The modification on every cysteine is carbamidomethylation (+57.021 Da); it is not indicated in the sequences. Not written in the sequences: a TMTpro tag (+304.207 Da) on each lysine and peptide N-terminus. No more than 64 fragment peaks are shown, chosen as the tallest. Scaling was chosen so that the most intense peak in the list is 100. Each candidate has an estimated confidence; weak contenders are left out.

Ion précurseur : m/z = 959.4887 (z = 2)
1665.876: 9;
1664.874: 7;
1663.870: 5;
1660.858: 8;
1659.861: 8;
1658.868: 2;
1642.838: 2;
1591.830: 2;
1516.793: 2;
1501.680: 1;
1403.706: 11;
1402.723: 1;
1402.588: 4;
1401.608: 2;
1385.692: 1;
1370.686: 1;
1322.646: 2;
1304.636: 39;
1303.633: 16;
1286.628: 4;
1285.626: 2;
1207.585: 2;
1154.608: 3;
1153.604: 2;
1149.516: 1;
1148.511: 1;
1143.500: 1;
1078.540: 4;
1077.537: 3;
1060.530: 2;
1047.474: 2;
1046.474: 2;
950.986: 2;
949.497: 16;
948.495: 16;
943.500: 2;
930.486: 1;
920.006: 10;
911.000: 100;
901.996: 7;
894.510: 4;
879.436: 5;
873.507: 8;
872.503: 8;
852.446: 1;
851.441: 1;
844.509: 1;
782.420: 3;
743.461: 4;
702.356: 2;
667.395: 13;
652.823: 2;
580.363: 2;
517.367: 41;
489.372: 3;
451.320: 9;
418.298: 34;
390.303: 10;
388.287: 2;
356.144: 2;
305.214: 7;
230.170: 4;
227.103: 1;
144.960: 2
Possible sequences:
- IVPEEPS[Phospho]DSEK, confident
Mods: phosphorylation on S7; Elemental formula: C68[13C]14H135N14[15N]4O31P; Precursor mass error: -0.0 ppm; Cleavages seen: 8 of 10; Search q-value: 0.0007; Protein: Protein phosphatase 1 regulatory subunit 15B (PPP1R15B, Q5SWA1); Species: Homo sapiens
Assignments: intact tag at 305.214; internal PEE at 356.144; a_1 at 390.303; b_1 at 418.298; y_1 at 451.320; a_2 at 489.372; b_2 at 517.367; y_2 at 580.363; y_3 at 667.395; b_4 at 743.461; y_4 at 782.420; a_5 at 844.509; y_5-H3PO4 at 851.441; y_5-H3PO4 M+1 at 852.446; b_5 at 872.503; b_5 M+1 at 873.507; y_6-H3PO4 at 948.495; y_6-H3PO4 M+1 at 949.497; y_6 at 1046.474; y_6 M+1 at 1047.474; y_7-H3PO4 at 1077.537; y_7-H3PO4 M+1 at 1078.540; b_8-H3PO4 at 1153.604; y_9-H3PO4 at 1303.633; y_9 at 1401.608

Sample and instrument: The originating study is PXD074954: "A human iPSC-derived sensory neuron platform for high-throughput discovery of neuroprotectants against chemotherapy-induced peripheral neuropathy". Sample: Homo sapiens. Sample details: run type: fraction series; extract: Fe-NTA phosphopeptide enrichment; fraction: 14. Digestion enzyme: trypsin. The peptide ions were fragmented by HCD; the mass spectrometer was Orbitrap Ascend.